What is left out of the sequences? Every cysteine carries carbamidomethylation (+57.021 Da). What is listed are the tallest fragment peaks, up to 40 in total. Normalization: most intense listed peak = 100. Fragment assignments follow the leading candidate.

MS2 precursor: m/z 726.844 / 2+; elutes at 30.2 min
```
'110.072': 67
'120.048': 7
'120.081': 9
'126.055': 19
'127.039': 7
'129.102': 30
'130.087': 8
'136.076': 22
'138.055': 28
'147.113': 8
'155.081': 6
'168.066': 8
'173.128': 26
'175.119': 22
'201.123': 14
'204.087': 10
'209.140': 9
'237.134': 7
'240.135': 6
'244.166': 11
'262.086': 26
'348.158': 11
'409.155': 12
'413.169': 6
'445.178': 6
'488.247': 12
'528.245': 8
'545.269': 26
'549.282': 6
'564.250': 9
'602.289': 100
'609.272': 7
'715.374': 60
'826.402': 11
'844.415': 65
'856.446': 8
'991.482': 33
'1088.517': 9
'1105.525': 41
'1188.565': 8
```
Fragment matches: y1 (175.12), y4 (488.25), y5 (545.27), y6 (602.29), y7 (715.37), y8 (844.42), y9 (991.48), y10 (1105.53), b2 (201.12), b3 (348.16), b5 (609.27), y5-NH3 (528.25), y8-H2O (826.40), y11-CH4SO (1188.57), b4-NH3 (445.18), a2 (173.13), int GP (155.08), int M[+15.9949]N (262.09), int M[+15.9949]NF (409.16), immonium F (120.08)
Call: SLM[+15.9949]NFEIGGPSER
Reliability: 0.99
Could also be: none
Formula: C61H97N17O22S
Monoisotopic mass: 1451.6715 Da
Bond coverage: 9 of 12
Precursor neutral mass: 1451.673 Da
Order not fixed by the main ion series: S1-L2, P10-E12

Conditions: This one is from Trichuris suis. Enzyme: trypsin. MS instrument: Q Exactive.